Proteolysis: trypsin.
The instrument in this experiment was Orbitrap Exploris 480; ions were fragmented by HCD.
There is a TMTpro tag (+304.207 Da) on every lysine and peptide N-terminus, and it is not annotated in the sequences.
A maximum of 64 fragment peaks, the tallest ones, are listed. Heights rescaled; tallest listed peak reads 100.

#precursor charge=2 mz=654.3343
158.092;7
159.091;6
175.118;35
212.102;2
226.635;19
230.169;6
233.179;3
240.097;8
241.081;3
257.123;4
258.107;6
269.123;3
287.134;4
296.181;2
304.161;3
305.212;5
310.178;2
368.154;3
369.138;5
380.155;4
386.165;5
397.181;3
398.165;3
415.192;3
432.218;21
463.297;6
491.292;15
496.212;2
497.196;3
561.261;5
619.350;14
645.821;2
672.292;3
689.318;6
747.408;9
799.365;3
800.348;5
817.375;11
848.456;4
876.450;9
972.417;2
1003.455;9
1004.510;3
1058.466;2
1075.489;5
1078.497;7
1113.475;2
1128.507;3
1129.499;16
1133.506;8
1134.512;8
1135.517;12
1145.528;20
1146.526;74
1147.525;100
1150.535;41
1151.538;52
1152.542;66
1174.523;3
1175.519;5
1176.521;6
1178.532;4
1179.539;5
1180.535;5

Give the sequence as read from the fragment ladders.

The precursor's neutral mass is 1306.654 Da, given m/z 654.3343 and charge 2+.

Take water plus a proton (19.018) as the start and read the y series from the C-terminus:
y1 175.118: +156.100 = R
y2 304.161: +129.043 = E
y3 432.218: +128.057 = Q
y4 561.261: +129.043 = E
y5 689.318: +128.057 = Q
y6 817.375: +128.057 = Q
MH+ minus the last y ion: 490.29 = W with the terminal +304.21

b fragments, read from the N-terminus, starting with one proton (1.007):
b1 491.292: +490.285 = W with the terminal +304.21
b2 619.350: +128.058 = Q
b3 747.408: +128.058 = Q
b4 876.450: +129.042 = E
b5 1004.510: +128.060 = Q
Remainder from the last b ion to MH+ minus water: 285.14 = a gap, perhaps E + R, or V + W

Matched peptide: WQQEQER. Calculated mass: 1306.659 Da.

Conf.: high
Fragment annotation:
  158.092 y1-NH3
  159.091 imm(W)
  175.118 y1
  287.134 y2-NH3
  304.161 y2
  305.212 intact tag
  368.154 QQE-H2O internal
  386.165 QQE internal
  415.192 y3-NH3
  432.218 y3
  463.297 a1
  491.292 b1
  561.261 y4
  619.350 b2
  645.821 p-NH3++
  672.292 y5-NH3
  689.318 y5
  747.408 b3
  799.365 y6-H2O
  800.348 y6-NH3
  817.375 y6
  848.456 a4
  876.450 b4
  1004.510 b5